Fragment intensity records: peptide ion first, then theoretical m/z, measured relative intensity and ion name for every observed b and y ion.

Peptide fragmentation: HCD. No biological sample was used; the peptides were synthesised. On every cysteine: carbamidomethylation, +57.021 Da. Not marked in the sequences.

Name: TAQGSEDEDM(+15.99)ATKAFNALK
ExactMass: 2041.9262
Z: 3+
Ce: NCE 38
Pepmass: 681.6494
mass_to_charge: [147.11, 173.09, 260.20, 301.15, 331.23, 445.28, 592.35, 613.32, 663.38, 735.35, 791.48, 892.53, 963.56, 1225.62]
intensity: [999, 676, 364, 100, 160, 199, 331, 120, 510, 124, 220, 289, 130, 86]
ion: ["y1", "b2", "y2", "b3", "y3", "y4", "y5", "y11^2", "y6", "y13^2", "y7", "y8", "y9", "y11"]

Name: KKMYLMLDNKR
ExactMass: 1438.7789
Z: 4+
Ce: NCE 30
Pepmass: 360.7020
mass_to_charge: [129.10, 130.08, 175.12, 209.13, 222.13, 257.20, 266.65, 303.21, 323.19, 388.24, 388.71, 417.26, 445.25, 526.78, 532.28, 551.30, 645.37, 664.39, 776.41, 795.43]
intensity: [999, 12, 417, 478, 20, 28, 52, 170, 260, 20, 332, 203, 73, 32, 437, 35, 309, 51, 75, 21]
ion: ["b2^2", "b3^3", "y1", "y3^2", "b5^3", "b2", "y4^2", "y2", "y5^2", "b3", "y6^2", "y3", "y7^2", "y8^2", "y4", "b4", "y5", "b5", "y6", "b6"]

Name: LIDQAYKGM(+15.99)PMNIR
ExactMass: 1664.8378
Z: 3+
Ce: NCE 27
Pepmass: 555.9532
mass_to_charge: [175.12, 227.18, 288.20, 315.67, 342.20, 402.25, 417.70, 470.26, 481.75, 518.76, 533.29, 563.28, 598.80, 630.34, 662.83, 720.34, 776.88, 777.37, 834.40, 962.49, 1036.51, 1125.55, 1196.59]
intensity: [18, 126, 5, 24, 37, 15, 5, 8, 42, 7, 5, 94, 154, 121, 129, 999, 135, 100, 89, 25, 6, 12, 6]
ion: ["y1", "b2", "y2", "y5^2", "b3", "y3", "y7^2", "b4", "y8^2", "b9^2", "y4", "y9^2", "y10^2", "y5", "y11^2", "y12^2", "y13^2", "y6", "y7", "y8", "b9", "y9", "y10"]

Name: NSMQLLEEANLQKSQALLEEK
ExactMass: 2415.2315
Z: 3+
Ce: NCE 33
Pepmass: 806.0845
mass_to_charge: [147.11, 202.08, 276.16, 333.12, 405.20, 461.18, 518.28, 523.30, 574.27, 587.33, 631.37, 643.87, 687.35, 700.89, 702.40, 736.41, 800.93, 830.46, 857.93, 865.45, 917.49, 921.99, 978.54, 1042.57, 1045.59, 1108.09, 1173.65, 1286.73, 1400.77, 1471.81, 1600.85, 1729.90]
intensity: [275, 980, 621, 749, 410, 316, 551, 81, 223, 26, 303, 37, 33, 143, 275, 252, 478, 194, 32, 717, 707, 999, 616, 317, 512, 93, 376, 157, 140, 158, 67, 32]
ion: ["y1", "b2", "y2", "b3", "y3", "b4", "y4", "y9^2", "b5", "y10^2", "y5", "y11^2", "b6", "y12^2", "y6", "y13^2", "y14^2", "y7", "b15^2", "y15^2", "y8", "y16^2", "y17^2", "y18^2", "y9", "y19^2", "y10", "y11", "y12", "y13", "y14", "y15"]

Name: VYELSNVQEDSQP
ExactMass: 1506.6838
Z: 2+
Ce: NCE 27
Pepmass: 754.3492
mass_to_charge: [116.07, 244.13, 263.14, 392.18, 505.27, 575.23, 592.30, 703.29, 706.34, 805.41, 933.47, 1062.51, 1177.54, 1264.57, 1392.63]
intensity: [999, 16, 214, 260, 116, 48, 45, 68, 112, 316, 129, 74, 59, 40, 58]
ion: ["y1", "y2", "b2", "b3", "b4", "y5", "b5", "y6", "b6", "b7", "b8", "b9", "b10", "b11", "b12"]

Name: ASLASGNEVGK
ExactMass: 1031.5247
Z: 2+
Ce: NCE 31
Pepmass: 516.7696
mass_to_charge: [147.11, 159.08, 204.13, 272.16, 303.20, 343.20, 345.67, 381.19, 430.23, 432.25, 437.74, 481.25, 546.29, 601.29, 603.31, 690.34, 730.34, 761.38, 874.46, 961.49]
intensity: [99, 165, 164, 210, 96, 75, 13, 14, 32, 18, 80, 26, 20, 17, 285, 999, 20, 956, 199, 30]
ion: ["y1", "b2", "y2", "b3", "y3", "b4", "y7^2", "y8^2", "b5", "y4", "y9^2", "y10^2", "y5", "b7", "y6", "y7", "b8", "y8", "y9", "y10"]